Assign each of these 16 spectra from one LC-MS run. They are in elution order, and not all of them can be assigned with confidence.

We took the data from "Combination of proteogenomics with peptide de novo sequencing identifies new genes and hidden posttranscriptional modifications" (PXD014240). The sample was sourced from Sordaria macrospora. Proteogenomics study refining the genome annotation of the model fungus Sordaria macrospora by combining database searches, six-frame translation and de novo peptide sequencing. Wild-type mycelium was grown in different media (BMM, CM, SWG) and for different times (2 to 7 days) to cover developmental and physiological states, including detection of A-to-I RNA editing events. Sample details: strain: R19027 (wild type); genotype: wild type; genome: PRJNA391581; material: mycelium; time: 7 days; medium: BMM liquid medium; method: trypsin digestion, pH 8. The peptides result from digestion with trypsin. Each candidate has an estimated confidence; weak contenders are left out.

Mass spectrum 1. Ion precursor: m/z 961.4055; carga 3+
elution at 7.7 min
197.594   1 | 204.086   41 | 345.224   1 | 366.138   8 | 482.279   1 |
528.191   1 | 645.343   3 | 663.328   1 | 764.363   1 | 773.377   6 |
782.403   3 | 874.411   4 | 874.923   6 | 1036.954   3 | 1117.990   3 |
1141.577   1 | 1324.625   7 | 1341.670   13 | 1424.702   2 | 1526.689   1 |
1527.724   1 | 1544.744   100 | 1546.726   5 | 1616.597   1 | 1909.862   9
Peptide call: SN[Glycan:HexNAc2Hex7]GTSIHYHGLR
Estimated confidence: 0.90
PTMs: an N-glycan of composition HexNAc2Hex7 on N2
Ion assignments: {"HexNAc oxonium": 204.09, "y3": 345.22, "HexHexNAc oxonium": 366.14, "y4": 482.28, "Hex2HexNAc oxonium": 528.19, "y5": 645.34, "y6": 782.40, "Y2(2+)": 874.41, "Y0": 1341.67, "Y1": 1544.74, "Y3": 1909.86}

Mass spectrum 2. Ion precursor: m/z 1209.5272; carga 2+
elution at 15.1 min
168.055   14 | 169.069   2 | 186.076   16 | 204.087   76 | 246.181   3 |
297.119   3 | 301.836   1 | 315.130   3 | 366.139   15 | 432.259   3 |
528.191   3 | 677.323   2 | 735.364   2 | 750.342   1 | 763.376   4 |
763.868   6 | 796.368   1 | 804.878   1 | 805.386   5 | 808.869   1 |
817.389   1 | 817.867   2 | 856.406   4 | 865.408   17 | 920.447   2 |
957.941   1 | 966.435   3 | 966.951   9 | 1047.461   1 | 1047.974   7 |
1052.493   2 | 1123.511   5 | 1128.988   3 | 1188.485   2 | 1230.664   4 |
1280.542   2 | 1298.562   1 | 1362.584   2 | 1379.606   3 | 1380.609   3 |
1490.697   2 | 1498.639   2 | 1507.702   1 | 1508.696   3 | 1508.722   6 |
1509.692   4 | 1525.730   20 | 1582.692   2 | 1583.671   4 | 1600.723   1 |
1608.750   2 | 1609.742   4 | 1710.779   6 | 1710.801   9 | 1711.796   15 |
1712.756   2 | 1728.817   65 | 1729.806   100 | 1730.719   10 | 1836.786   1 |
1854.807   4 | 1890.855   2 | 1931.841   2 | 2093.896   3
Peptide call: EGQYKAN[Glycan:HexNAc2Hex3]SSEWVK
Estimated confidence: 0.90
PTMs: an N-glycan of composition HexNAc2Hex3 on N7
Ion assignments: {"HexNAc-H2O oxonium": 186.08, "HexNAc oxonium": 204.09, "y2": 246.18, "b3-18": 297.12, "b3": 315.13, "HexHexNAc oxonium": 366.14, "y3": 432.26, "Hex2HexNAc oxonium": 528.19, "b6": 677.32, "y6": 735.36, "Y0(2+)": 763.38, "y8": 920.45, "Y2(2+)": 966.44, "Y3(2+)": 1047.46, "b11": 1280.54, "b12-17": 1362.58, "b12": 1379.61, "b12 isotope": 1380.61, "Y0": 1525.73, "Y1": 1728.82}

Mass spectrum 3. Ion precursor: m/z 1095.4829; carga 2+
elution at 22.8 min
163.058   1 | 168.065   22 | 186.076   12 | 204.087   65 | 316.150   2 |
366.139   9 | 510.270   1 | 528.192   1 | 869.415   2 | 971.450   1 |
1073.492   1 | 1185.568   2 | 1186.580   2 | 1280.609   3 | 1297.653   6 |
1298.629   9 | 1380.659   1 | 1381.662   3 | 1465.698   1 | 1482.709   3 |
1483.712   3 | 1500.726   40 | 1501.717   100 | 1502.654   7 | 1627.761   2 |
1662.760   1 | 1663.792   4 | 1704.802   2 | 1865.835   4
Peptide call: LSDLTGN[Glycan:HexNAc2Hex3]STYAR
Estimated confidence: 0.90
PTMs: an N-glycan of composition HexNAc2Hex3 on N7
Ion assignments: {"HexNAc-2H2O oxonium": 168.07, "HexNAc-H2O oxonium": 186.08, "HexNAc oxonium": 204.09, "b3": 316.15, "HexHexNAc oxonium": 366.14, "y4": 510.27, "Hex2HexNAc oxonium": 528.19, "y8": 869.42, "Y0": 1297.65, "Y1": 1500.73, "Y3": 1865.84}

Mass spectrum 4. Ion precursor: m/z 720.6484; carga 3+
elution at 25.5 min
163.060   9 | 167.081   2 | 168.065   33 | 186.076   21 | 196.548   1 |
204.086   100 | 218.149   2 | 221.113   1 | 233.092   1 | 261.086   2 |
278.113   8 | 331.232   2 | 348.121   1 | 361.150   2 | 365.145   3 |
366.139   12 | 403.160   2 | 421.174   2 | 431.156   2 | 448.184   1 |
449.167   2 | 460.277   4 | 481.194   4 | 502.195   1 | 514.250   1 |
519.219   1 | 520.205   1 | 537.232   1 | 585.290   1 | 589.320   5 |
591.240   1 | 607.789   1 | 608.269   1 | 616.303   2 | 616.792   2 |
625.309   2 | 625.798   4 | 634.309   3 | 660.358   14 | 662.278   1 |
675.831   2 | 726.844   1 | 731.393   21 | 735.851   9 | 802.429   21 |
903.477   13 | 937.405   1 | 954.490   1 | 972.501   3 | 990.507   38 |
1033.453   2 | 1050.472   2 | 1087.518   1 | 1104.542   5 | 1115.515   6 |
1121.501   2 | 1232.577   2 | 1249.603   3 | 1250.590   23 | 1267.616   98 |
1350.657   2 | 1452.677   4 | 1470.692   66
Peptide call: YN[Glycan:HexNAc2Hex3]STAAAEELAK
Estimated confidence: 0.90
PTMs: an N-glycan of composition HexNAc2Hex3 on N2
Ion assignments: {"HexNAc-2H2O oxonium": 168.07, "HexNAc-H2O oxonium": 186.08, "HexNAc oxonium": 204.09, "y2": 218.15, "b2-17": 261.09, "b2": 278.11, "y3": 331.23, "b3-17": 348.12, "b3": 365.15, "HexHexNAc oxonium": 366.14, "b4-18": 448.18, "b4-17": 449.17, "y4": 460.28, "b5-18": 519.22, "b5-17": 520.21, "b5": 537.23, "y5": 589.32, "b6-17": 591.24, "b6": 608.27, "Y0(2+)": 634.31, "y6": 660.36, "b7-17": 662.28, "y7": 731.39, "Y1(2+)": 735.85, "y8": 802.43, "y9": 903.48, "y10-18": 972.50, "y10": 990.51, "b10-17": 1033.45, "b10": 1050.47, "y11-17": 1087.52, "y11": 1104.54, "b11": 1121.50, "Y0": 1267.62, "Y1": 1470.69}

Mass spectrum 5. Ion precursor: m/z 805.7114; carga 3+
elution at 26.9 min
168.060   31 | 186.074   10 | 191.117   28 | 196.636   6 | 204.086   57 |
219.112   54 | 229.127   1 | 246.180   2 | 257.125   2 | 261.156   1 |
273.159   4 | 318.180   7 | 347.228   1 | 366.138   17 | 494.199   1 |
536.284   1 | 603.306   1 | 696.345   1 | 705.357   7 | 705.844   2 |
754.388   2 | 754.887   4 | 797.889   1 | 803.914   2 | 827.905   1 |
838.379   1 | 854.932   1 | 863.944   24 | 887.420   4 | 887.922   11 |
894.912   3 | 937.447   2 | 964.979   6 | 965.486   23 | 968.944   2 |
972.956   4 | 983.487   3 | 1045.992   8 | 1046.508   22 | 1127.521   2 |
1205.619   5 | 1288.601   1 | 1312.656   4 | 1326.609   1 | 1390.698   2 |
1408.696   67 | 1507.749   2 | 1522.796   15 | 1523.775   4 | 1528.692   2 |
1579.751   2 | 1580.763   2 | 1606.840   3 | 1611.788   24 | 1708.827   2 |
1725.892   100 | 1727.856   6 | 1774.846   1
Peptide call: AFVPGAAERN[Glycan:HexNAc2Hex3]YTVK
Estimated confidence: 0.90
PTMs: an N-glycan of composition HexNAc2Hex3 on N10
Ion assignments: {"HexNAc-H2O oxonium": 186.07, "a2": 191.12, "HexNAc oxonium": 204.09, "b2": 219.11, "y2": 246.18, "b3": 318.18, "y3": 347.23, "HexHexNAc oxonium": 366.14, "Y2(2+)": 964.98, "y11": 1205.62, "Y0": 1522.80}

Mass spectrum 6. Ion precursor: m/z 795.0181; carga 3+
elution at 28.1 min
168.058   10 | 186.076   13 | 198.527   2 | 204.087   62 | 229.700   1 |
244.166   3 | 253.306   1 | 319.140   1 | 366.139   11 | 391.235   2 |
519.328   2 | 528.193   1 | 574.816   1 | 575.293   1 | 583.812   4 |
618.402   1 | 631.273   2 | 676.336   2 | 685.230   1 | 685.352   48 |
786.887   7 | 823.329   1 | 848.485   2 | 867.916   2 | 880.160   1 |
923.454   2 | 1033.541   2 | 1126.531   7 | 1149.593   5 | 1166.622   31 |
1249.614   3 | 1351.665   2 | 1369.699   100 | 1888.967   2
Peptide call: GN[Glycan:HexNAc2Hex5]FTEVKFPK
Estimated confidence: 0.90
PTMs: an N-glycan of composition HexNAc2Hex5 on N2
Ion assignments: {"HexNAc-H2O oxonium": 186.08, "HexNAc oxonium": 204.09, "y2": 244.17, "b3": 319.14, "HexHexNAc oxonium": 366.14, "y3": 391.24, "y4": 519.33, "Hex2HexNAc oxonium": 528.19, "Y0(2+)": 583.81, "y5": 618.40, "b6-17": 631.27, "Y1(2+)": 685.35, "Y2(2+)": 786.89, "y7": 848.49, "Y3(2+)": 867.92, "b8": 923.45, "Y0": 1166.62, "Y1": 1369.70}

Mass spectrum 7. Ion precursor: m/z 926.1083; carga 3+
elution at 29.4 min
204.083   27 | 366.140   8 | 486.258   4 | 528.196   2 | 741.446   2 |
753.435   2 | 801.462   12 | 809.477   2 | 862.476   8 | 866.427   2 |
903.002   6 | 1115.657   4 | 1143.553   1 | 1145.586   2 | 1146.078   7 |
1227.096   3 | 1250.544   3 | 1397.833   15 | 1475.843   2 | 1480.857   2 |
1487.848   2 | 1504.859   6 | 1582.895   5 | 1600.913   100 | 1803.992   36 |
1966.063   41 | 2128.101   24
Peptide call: unknown

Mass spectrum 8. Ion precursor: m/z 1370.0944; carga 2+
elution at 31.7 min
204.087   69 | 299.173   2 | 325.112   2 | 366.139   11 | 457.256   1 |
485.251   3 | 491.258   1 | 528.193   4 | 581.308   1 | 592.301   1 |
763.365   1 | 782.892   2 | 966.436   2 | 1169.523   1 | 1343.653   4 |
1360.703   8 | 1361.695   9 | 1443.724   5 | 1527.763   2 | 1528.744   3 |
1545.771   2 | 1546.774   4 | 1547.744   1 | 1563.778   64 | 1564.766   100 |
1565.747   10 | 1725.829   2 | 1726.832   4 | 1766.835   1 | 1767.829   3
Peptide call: LANWIGN[Glycan:HexNAc2Hex6]TTTNR
Estimated confidence: 0.90
PTMs: an N-glycan of composition HexNAc2Hex6 on N7
Ion assignments: {"HexNAc oxonium": 204.09, "b3": 299.17, "HexHexNAc oxonium": 366.14, "a4": 457.26, "b4": 485.25, "y4": 491.26, "Hex2HexNAc oxonium": 528.19, "b5-17": 581.31, "y5": 592.30, "y7": 763.37, "Y0": 1360.70, "Y0 isotope": 1361.70, "Y1": 1563.78, "Y2": 1766.84}

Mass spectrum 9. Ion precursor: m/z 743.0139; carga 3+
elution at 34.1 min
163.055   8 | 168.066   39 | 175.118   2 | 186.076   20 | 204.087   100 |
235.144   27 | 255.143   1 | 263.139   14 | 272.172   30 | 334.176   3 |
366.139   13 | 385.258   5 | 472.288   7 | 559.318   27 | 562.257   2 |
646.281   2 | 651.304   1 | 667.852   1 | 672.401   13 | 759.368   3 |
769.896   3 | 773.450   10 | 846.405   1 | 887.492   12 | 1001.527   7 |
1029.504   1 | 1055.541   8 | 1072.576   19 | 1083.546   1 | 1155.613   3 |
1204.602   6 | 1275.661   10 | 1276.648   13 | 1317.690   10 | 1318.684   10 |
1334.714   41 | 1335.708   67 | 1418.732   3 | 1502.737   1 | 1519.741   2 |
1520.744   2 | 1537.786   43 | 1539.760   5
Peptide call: YVAN[Glycan:HexNAc2Hex3]NTLSSIPR
Estimated confidence: 0.90
PTMs: an N-glycan of composition HexNAc2Hex3 on N4
Ion assignments: {"HexNAc-2H2O oxonium": 168.07, "y1": 175.12, "HexNAc-H2O oxonium": 186.08, "HexNAc oxonium": 204.09, "a2": 235.14, "y2-17": 255.14, "b2": 263.14, "y2": 272.17, "b3": 334.18, "HexHexNAc oxonium": 366.14, "y3": 385.26, "y4": 472.29, "y5": 559.32, "b5": 562.26, "b6-17": 646.28, "Y0(2+)": 667.85, "y6": 672.40, "b7-17": 759.37, "y7": 773.45, "b8-17": 846.41, "y8": 887.49, "y9": 1001.53, "y10-17": 1055.54, "y10": 1072.58, "Y0": 1334.71, "Y1": 1537.79}

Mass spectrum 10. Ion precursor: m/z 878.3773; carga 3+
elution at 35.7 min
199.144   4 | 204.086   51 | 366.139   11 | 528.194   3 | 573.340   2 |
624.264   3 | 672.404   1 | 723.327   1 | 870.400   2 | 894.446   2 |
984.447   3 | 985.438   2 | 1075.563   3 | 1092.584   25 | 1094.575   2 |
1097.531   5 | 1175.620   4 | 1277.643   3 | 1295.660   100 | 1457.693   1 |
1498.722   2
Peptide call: VVINFVC[Carbamidomethyl]N[Glycan:HexNAc2Hex7]K
Estimated confidence: 0.90
PTMs: carbamidomethylation on C7 and an N-glycan of composition HexNAc2Hex7 on N8
Ion assignments: {"b2": 199.14, "HexNAc oxonium": 204.09, "HexHexNAc oxonium": 366.14, "Hex2HexNAc oxonium": 528.19, "b5": 573.34, "b6": 672.40, "y7": 894.45, "Y0": 1092.58, "Y1": 1295.66, "Y2": 1498.72}

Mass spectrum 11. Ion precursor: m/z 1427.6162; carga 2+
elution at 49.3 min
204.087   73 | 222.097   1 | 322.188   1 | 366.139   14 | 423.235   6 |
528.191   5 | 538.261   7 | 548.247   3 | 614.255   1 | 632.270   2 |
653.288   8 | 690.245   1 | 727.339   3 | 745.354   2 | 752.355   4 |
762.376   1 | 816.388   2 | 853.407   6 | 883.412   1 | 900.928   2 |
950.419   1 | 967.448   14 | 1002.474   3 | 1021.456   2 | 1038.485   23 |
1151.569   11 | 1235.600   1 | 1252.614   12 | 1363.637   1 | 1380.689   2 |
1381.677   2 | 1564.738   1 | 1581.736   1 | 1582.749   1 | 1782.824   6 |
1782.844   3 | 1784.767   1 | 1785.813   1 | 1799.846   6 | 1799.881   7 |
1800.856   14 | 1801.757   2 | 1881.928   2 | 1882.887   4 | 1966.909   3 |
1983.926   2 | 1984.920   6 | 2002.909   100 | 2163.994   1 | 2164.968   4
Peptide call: no peptide assigned

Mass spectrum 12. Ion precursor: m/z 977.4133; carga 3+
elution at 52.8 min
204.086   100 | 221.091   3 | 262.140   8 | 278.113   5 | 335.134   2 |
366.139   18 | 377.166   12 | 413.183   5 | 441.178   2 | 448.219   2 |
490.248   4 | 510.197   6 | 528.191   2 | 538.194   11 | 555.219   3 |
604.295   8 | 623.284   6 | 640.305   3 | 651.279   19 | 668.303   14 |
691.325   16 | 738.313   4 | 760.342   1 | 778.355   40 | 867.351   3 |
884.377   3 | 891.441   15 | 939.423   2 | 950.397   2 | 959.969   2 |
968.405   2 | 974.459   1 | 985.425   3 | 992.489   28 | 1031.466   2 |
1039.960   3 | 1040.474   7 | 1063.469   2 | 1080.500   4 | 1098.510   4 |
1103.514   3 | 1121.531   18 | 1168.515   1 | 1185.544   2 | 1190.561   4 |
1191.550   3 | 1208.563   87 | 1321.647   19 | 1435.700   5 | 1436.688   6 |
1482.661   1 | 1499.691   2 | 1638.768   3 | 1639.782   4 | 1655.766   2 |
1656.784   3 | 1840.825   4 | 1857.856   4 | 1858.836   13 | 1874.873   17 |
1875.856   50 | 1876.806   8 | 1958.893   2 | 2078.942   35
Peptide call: GYGYN[Glycan:HexNAc2Hex4]ISETLSSNIDDK
Estimated confidence: 0.90
PTMs: an N-glycan of composition HexNAc2Hex4 on N5
Ion assignments: {"HexNAc oxonium": 204.09, "b2": 221.09, "y2": 262.14, "b3": 278.11, "internal GYN": 335.13, "HexHexNAc oxonium": 366.14, "y3": 377.17, "a4": 413.18, "b4": 441.18, "internal GYNI": 448.22, "y4": 490.25, "Hex2HexNAc oxonium": 528.19, "b5-17": 538.19, "b5": 555.22, "y5": 604.30, "a6": 640.31, "b6-17": 651.28, "b6": 668.30, "y6": 691.33, "b7-17": 738.31, "y7-18": 760.34, "y7": 778.36, "b8-17": 867.35, "b8": 884.38, "y8": 891.44, "b9-17": 968.41, "b9": 985.43, "y9": 992.49, "b10-18": 1080.50, "b10": 1098.51, "y10-18": 1103.51, "y10": 1121.53, "b11-17": 1168.52, "b11": 1185.54, "y11-18": 1190.56, "y11": 1208.56, "y12": 1321.65, "y13": 1435.70, "b14-17": 1482.66, "b14": 1499.69, "y15": 1655.77, "Y0": 1875.86, "Y1": 2078.94}

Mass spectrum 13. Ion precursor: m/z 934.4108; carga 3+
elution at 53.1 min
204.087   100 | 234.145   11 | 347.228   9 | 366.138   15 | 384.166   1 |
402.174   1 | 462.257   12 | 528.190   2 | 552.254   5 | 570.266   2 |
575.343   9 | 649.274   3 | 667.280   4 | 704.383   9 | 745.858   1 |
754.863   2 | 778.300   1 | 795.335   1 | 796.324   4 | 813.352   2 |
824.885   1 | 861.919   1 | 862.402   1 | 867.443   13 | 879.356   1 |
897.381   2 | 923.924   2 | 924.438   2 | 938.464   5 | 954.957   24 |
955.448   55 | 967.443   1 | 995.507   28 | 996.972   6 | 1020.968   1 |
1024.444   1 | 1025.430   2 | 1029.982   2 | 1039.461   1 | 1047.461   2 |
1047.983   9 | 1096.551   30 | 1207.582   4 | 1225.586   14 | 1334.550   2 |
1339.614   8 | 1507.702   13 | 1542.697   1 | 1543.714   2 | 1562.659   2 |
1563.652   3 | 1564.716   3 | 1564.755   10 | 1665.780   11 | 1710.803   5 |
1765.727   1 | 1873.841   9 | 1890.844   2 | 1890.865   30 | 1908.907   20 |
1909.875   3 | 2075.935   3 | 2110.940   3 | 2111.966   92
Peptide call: WGTGPAN[Glycan:HexNAc2Hex3]ETGAYELDLSK
Estimated confidence: 0.90
PTMs: an N-glycan of composition HexNAc2Hex3 on N7
Ion assignments: {"HexNAc oxonium": 204.09, "y2": 234.15, "y3": 347.23, "HexHexNAc oxonium": 366.14, "b4-18": 384.17, "b4": 402.17, "y4": 462.26, "Hex2HexNAc oxonium": 528.19, "b6-18": 552.25, "b6": 570.27, "y5": 575.34, "b7-17": 667.28, "y6": 704.38, "y14-17(2+)": 745.86, "b8-18": 795.34, "b8-17": 796.32, "b8": 813.35, "y16-17(2+)": 824.89, "y17(2+)": 861.92, "y7": 867.44, "b9-17": 897.38, "Y0(2+)": 954.96, "y9": 995.51, "b11-18": 1024.44, "b11-17": 1025.43, "y10": 1096.55, "y11-18": 1207.58, "y11": 1225.59, "b13": 1334.55, "y12": 1339.61, "y14": 1507.70, "b15": 1562.66, "b15 isotope": 1563.65, "y15": 1564.76, "y16": 1665.78, "Y0": 1908.91, "Y1": 2111.97}

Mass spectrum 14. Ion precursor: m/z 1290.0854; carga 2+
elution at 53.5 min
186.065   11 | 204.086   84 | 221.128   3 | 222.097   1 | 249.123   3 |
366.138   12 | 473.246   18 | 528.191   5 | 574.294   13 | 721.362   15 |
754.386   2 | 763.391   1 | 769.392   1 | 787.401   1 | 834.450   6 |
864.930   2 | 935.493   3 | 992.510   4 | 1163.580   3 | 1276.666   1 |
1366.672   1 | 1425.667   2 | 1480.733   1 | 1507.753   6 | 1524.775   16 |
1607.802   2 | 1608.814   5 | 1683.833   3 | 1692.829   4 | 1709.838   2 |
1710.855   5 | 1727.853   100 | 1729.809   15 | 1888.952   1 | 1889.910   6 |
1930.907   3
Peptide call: TFLGN[Glycan:HexNAc2Hex4]GTIFTPNSR
Estimated confidence: 0.90
PTMs: an N-glycan of composition HexNAc2Hex4 on N5
Ion assignments: {"HexNAc oxonium": 204.09, "a2": 221.13, "b2": 249.12, "HexHexNAc oxonium": 366.14, "y4": 473.25, "Hex2HexNAc oxonium": 528.19, "y5": 574.29, "y6": 721.36, "b8-17": 787.40, "y7": 834.45, "y8": 935.49, "y9": 992.51, "y11": 1163.58, "y12": 1276.67, "Y0": 1524.78, "Y1": 1727.85}

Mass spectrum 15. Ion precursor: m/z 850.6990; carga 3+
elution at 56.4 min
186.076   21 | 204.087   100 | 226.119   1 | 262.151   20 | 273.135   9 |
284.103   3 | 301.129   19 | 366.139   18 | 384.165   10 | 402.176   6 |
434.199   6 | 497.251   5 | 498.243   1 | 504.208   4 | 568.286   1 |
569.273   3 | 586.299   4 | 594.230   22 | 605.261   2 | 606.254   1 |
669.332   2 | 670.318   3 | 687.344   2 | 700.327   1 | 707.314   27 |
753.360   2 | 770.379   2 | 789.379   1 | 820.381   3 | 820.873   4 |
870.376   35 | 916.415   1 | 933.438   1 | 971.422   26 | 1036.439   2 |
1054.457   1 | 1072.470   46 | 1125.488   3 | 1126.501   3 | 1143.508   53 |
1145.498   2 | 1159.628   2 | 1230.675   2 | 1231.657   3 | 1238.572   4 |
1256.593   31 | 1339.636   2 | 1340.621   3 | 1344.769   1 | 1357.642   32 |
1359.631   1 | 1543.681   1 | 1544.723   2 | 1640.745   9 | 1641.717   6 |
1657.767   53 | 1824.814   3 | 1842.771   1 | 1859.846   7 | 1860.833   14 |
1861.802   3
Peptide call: N[Glycan:HexNAc2Hex3]WTLATTYIC[Carbamidomethyl]GDSR
Estimated confidence: 0.90
PTMs: an N-glycan of composition HexNAc2Hex3 on N1 and carbamidomethylation on C10
Ion assignments: {"HexNAc-H2O oxonium": 186.08, "HexNAc oxonium": 204.09, "y2": 262.15, "a2": 273.14, "b2-17": 284.10, "b2": 301.13, "HexHexNAc oxonium": 366.14, "b3-18": 384.17, "b3": 402.18, "y4": 434.20, "b4-18": 497.25, "b5-18": 568.29, "b5-17": 569.27, "b5": 586.30, "y5": 594.23, "b6-18": 669.33, "b6-17": 670.32, "b6": 687.34, "y6": 707.31, "b7-18": 770.38, "y7": 870.38, "b8-18": 933.44, "y8": 971.42, "y9-18": 1054.46, "y9": 1072.47, "y10-18": 1125.49, "y10-18 isotope": 1126.50, "y10": 1143.51, "y11-18": 1238.57, "y11": 1256.59, "y12-18": 1339.64, "y12-17": 1340.62, "y12": 1357.64, "Y0": 1657.77, "Y1": 1860.83}

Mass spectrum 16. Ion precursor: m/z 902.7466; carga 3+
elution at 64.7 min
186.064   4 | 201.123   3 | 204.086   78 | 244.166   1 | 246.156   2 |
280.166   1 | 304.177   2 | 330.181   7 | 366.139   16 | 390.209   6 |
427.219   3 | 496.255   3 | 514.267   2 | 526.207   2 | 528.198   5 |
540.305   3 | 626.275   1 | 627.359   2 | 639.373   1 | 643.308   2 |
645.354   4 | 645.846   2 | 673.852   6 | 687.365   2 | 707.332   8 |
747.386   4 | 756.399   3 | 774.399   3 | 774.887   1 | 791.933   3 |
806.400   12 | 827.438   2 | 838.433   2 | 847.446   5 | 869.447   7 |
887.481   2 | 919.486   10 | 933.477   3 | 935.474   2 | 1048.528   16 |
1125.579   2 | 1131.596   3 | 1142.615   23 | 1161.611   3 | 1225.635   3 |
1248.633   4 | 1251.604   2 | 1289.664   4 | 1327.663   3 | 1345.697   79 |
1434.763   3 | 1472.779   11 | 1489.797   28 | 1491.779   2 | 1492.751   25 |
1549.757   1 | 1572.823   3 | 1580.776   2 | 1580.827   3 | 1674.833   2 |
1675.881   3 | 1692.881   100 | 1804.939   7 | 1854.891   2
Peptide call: ISFPSLEIVN[Glycan:HexNAc2Hex5]GSAR
Estimated confidence: 0.90
PTMs: an N-glycan of composition HexNAc2Hex5 on N10
Ion assignments: {"b2": 201.12, "HexNAc oxonium": 204.09, "y2": 246.16, "b3-18": 330.18, "HexHexNAc oxonium": 366.14, "y4": 390.21, "internal PSLE": 427.22, "b5-18": 514.27, "Hex2HexNAc oxonium": 528.20, "internal PSLEI": 540.31, "b6-18": 627.36, "internal PSLEIV": 639.37, "b6": 645.35, "b7-18": 756.40, "b7": 774.40, "y8-18": 827.44, "b8": 887.48, "y11-17": 1125.58, "y11": 1142.62, "y12": 1289.66, "Y0": 1489.80, "Y1": 1692.88}